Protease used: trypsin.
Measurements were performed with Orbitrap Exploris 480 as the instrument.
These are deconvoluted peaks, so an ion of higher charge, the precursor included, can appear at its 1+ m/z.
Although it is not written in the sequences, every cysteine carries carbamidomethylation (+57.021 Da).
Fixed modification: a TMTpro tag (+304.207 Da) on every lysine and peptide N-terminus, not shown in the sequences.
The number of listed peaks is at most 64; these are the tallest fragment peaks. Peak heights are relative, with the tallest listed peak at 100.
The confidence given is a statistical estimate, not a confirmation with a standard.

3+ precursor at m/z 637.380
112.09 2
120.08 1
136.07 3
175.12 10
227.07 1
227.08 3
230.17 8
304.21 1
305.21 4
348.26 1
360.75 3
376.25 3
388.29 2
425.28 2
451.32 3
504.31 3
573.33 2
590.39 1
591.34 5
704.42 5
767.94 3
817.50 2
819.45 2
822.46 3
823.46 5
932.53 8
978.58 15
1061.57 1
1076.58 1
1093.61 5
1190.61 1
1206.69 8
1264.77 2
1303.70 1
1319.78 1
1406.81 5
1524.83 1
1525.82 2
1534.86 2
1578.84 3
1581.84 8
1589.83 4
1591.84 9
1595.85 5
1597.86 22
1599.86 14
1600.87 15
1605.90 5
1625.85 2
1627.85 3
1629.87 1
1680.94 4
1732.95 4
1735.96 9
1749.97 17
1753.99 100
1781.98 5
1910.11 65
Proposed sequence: AQSIIDEELKR
Probability correct: 99%
Elemental formula: C71[13C]14H146N18[15N]4O26; Theoretical neutral mass: 1909.1130 Da; Matched intensity: 38%; Cleavages seen: 10 of 10; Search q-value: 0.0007; Observed mass: 1909.118 Da; Residues whose order the peaks leave open: none
Ion assignments:
112.09,immonium R-NH3
175.12,y1
304.21,y2++
305.21,whole tag
348.26,a1
360.75,y3++
376.25,b1
425.28,y4++
504.31,b2
573.33,b3-H2O
590.39,y2-NH3
591.34,b3
704.42,b4
767.94,y10++
817.50,b5
932.53,b6
978.58,y5
1061.57,b7
1076.58,y6-NH3
1093.61,y6
1190.61,b8
1206.69,y7
1303.70,b9
1319.78,y8
1406.81,y9
1534.86,y10
1910.11,precursor